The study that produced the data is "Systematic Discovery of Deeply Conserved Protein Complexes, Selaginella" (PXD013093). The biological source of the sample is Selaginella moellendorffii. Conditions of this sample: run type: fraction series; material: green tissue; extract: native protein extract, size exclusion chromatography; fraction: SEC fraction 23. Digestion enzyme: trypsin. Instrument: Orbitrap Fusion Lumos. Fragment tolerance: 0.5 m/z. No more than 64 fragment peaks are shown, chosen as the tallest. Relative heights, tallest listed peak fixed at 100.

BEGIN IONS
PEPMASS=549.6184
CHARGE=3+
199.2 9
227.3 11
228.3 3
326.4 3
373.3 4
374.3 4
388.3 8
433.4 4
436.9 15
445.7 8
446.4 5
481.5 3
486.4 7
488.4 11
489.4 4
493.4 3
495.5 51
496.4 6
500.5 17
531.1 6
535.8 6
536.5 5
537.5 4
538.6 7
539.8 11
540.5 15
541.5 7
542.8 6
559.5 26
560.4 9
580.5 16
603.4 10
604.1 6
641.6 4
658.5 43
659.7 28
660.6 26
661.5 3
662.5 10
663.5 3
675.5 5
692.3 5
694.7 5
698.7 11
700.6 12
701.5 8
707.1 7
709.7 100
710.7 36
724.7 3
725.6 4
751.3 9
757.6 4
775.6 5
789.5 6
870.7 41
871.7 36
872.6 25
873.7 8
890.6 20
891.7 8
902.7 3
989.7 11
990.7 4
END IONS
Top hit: SM(ox)PTSAALDVVANNLK
Probability correct: 99%
Mods: oxidation on M2; Monoisotopic mass: 1645.8345 Da; Precursor error: -0.7 ppm; Share of listed intensity explained: 35%; Cleavages seen: 9 of 15; Neutral mass: 1645.833 Da; Order not shown by the fragments: S1-M2, P3-T4, S5-A7, N13-L15
Assigned peaks: b8^2+ (388.3), b4 (433.4), y8^2+ or b9-H2O^2+ (436.9), b9^2+ (445.7), b10-H2O^2+ (486.4), y4 (488.4), y4 isotope (489.4), y9^2+ (493.4), b10^2+ (495.5), y5 (559.5), y5 isotope (560.4), b12^2+ (580.5), y6 (658.5), b7 (662.5), b7 isotope (663.5), y14^2+ (707.1), b15^2+ (751.3), y7 (757.6), b8 (775.6), b9 (890.6), b9 isotope (891.7), b10 (989.7), b10 isotope (990.7)